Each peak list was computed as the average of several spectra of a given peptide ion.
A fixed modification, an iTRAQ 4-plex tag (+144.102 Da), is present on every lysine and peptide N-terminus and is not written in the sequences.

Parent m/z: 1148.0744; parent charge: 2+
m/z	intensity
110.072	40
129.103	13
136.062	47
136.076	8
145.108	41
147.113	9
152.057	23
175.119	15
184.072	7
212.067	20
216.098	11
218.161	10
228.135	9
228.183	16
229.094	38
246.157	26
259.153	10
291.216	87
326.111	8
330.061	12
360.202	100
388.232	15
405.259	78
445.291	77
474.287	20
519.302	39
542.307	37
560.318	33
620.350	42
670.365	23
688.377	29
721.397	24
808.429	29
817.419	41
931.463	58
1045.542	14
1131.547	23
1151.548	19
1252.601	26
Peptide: TNISQENITNNNSTTNNK [99%]
Modifications: only the fixed ones; Formula: C86[13C]6H155N29[15N]2O37; Theoretical neutral mass: 2294.1342 Da; Matched intensity: 72%; Residues whose order the peaks leave open: I3-S4, I8-N12
Annotated peaks:
y1 291.216
y2 405.259
y3 519.302
y4 620.350
y5 721.397
y6 808.429
b1 246.157
b2 360.202
b4 560.318
b5 688.377
b6 817.419
b7 931.463
y2-NH3 388.232
b4-H2O 542.307
b5-H2O 670.365
a1 218.161
a3 445.291
internal SQ 216.098
internal NI 228.135
internal NN 229.094
intact tag 145.108

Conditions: Source species: Plasmodium falciparum. Fragmented using HCD.